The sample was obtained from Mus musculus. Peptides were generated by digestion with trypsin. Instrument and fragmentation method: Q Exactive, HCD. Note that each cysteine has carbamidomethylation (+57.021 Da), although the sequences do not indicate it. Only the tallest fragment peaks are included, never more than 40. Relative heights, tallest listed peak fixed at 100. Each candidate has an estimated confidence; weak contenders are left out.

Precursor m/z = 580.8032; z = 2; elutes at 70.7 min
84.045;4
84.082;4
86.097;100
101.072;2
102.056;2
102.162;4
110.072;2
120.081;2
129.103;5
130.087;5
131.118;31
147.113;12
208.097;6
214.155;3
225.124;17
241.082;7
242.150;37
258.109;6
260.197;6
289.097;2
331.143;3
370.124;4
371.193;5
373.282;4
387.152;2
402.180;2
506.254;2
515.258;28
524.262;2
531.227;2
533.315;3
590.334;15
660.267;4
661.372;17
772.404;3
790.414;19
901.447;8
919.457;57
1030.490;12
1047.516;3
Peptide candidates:
- IQEEAGCLIK (secure, 99%)
Modifications: only the fixed ones
Elemental formula: C49H85N13O17S
Calculated mass: 1159.5907 Da
Mass error: +1.0 ppm
Intensity explained: 86%
Bonds covered: 9 of 9
Precursor neutral mass: 1159.592 Da
Labelled peaks: {"y1": 147.113, "y2": 260.197, "y3": 373.282, "y4": 533.315, "y5": 590.334, "y6": 661.372, "y7": 790.414, "y8": 919.457, "y9": 1047.516, "y9^2+": 524.262, "b2": 242.150, "b3": 371.193, "y1-H2O": 129.103, "y1-NH3": 130.087, "y7-H2O": 772.404, "y8-H2O": 901.447, "y9-NH3": 1030.490, "y9-H2O^2+": 515.258, "b2-NH3": 225.124, "a2": 214.155, "QE internal": 258.109, "AGC internal": 289.097, "GCL internal": 331.143, "QEE internal": 387.152, "AGCL internal": 402.180, "immonium E-H2O": 84.045, "immonium K-NH3": 84.082, "immonium L/I": 86.097, "immonium Q": 101.072, "immonium E": 102.056}